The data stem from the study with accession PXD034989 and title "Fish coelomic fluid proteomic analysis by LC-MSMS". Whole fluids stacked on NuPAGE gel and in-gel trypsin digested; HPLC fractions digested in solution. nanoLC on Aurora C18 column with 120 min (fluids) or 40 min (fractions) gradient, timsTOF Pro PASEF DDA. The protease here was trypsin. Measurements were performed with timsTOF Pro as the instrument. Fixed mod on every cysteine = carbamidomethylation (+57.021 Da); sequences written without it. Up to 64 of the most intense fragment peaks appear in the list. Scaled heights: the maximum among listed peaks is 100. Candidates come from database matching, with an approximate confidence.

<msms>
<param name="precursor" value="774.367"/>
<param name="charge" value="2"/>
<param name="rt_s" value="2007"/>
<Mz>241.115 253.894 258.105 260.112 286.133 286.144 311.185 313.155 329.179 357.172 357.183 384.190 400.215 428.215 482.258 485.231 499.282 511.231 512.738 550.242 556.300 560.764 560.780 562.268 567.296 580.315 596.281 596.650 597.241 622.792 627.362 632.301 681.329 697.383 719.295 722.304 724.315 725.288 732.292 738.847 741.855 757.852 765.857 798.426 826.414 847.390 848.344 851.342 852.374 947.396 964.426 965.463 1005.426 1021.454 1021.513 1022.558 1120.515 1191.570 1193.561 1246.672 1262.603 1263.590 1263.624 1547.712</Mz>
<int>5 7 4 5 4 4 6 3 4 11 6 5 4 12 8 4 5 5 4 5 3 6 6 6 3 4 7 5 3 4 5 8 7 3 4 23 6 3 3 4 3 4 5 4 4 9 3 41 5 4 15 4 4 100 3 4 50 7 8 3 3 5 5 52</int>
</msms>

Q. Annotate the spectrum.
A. 286.144 [b3] | 329.179 [a4] | 357.172 [b4] | 400.215 [a5] | 428.215 [b5] | 511.231 [y8²⁺] | 560.764 [y9²⁺] | 562.268 [y4] | 596.281 [y10²⁺] | 622.792 [y11-H2O²⁺] | 681.329 [y12²⁺] | 697.383 [b8] | 722.304 [y5] | 738.847 [y13²⁺] | 765.857 [precursor-NH3²⁺] | 851.342 [y6] | 947.396 [y7-NH3] | 964.426 [y7] | 1021.454 [y8] | 1120.515 [y9] | 1191.570 [y10] | 1262.603 [y11]

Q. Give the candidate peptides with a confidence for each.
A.
* ADVAAVGIECHYSR - very strong

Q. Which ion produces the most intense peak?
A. The annotation at m/z 1021.454 is y8, which stands for the last 8 residues (GIECHYSR), charge 1+.

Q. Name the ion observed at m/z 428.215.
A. m/z 428.215 corresponds to b5, i.e. the first 5 residues (ADVAA), charge 1+.

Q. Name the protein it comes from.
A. Zona pellucida sperm-binding protein 3 (A0A8C1Y8S1, Cyprinus carpio), residues 211 to 224 (not unique: other genes encoding it, 6).

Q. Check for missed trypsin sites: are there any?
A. Missed cleavages: none.